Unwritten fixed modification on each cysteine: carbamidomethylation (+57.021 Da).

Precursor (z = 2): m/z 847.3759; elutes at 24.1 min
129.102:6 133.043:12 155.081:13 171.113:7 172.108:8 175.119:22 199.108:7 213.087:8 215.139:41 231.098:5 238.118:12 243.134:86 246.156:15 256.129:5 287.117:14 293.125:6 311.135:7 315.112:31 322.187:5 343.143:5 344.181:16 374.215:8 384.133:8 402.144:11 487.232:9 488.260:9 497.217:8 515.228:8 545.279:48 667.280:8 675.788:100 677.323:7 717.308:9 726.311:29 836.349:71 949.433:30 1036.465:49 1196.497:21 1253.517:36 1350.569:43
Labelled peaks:
175.12: y(1)
246.16: y(2)
374.22: y(3)
488.26: y(4)
545.28: y(5)
836.35: y(7)
949.43: y(8)
1036.47: y(9)
1196.50: y(10)
1253.52: y(11)
1350.57: y(12)
675.79: y(12)^2
726.31: y(13)^2
243.13: b(2)
344.18: b(3)
667.28: y(12)-NH3^2
717.31: y(13)-H2O^2
215.14: a(2)
155.08: internal PG
171.11: internal TP-CO
199.11: internal TP
213.09: internal ET-H2O
231.10: internal ET
238.12: internal TPG-H2O
256.13: internal TPG
315.11: internal PGC
402.14: internal PGCS
515.23: internal PGCSL
133.04: imm. C(cam)
Possible sequences:
* IETPGCSLCMGNQAR (prob. 0.99)
Precursor mass error: -0.6 ppm | Intensity explained: 90% | Measured neutral mass: 1692.737 Da

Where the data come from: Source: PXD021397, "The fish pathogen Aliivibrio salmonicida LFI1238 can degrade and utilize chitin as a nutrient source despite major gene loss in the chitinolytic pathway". Biological source: Aliivibrio salmonicida LFI1238. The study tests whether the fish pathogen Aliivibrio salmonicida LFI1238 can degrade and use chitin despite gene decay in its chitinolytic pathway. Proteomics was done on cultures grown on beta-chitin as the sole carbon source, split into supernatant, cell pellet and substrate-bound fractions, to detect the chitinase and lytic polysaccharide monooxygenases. Sample conditions: strain: LFI1238; medium: minimal medium with 1% beta-chitin as sole carbon source; time: mid-exponential phase. Protein digestion was performed with trypsin. The instrument in this experiment was Q Exactive; ions were fragmented by HCD.